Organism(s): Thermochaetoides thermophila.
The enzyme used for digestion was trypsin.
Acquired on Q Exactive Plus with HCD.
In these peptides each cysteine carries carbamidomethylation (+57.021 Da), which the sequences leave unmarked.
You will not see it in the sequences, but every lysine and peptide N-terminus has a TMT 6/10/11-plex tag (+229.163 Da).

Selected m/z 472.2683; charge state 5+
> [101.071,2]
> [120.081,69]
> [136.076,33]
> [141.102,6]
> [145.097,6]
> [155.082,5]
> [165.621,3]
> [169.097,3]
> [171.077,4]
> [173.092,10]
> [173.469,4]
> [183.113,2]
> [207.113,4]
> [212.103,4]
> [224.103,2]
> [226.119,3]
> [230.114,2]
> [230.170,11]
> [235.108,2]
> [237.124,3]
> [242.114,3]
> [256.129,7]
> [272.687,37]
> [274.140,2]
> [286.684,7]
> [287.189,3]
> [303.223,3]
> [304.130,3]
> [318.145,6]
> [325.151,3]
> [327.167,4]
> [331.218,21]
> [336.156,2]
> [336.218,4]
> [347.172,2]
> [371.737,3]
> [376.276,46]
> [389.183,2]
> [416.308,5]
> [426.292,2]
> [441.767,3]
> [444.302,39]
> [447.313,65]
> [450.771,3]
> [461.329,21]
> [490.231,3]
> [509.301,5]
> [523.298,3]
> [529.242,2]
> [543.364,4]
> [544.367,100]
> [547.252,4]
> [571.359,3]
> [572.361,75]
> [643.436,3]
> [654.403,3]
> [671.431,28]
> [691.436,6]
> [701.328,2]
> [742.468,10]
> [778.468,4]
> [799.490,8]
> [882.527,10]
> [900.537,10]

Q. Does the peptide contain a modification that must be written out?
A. Modifications to report: none.

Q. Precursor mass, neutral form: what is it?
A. 2356.305 Da, found by subtracting 1.00728 from the m/z and multiplying the difference by 5.

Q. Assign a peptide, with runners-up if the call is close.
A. TLQVAGTYATATATSFPAK (confidence 0.99)

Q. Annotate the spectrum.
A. y_1 at 376.28; y_2 at 447.31; y_3 at 544.37; y_3^2 at 272.69; y_4 at 691.44; y_5 at 778.47; b_1 at 331.22; b_2 at 444.30; b_3 at 572.36; b_4 at 671.43; b_5 at 742.47; b_6 at 799.49; b_7 at 900.54; b_2-H2O at 426.29; b_4-NH3 at 654.40; b_7-H2O at 882.53; a_1 at 303.22; a_2 at 416.31; a_4 at 643.44; PA-CO internal at 141.10; AT-CO internal at 145.10; AT-H2O internal at 155.08; PA internal at 169.10; AT internal at 173.09; YA-CO internal at 207.11; AGT-H2O internal at 212.10; AGT internal at 230.11; YA internal at 235.11; TAT-H2O internal at 256.13; TAT internal at 274.14; TYA-H2O internal at 318.15; TYA internal at 336.16; imm Q at 101.07; imm F at 120.08; imm Y at 136.08; cleaved tag at 230.17

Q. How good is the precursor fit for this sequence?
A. The m/z should be 472.2682 in theory, so the error is +0.3 ppm.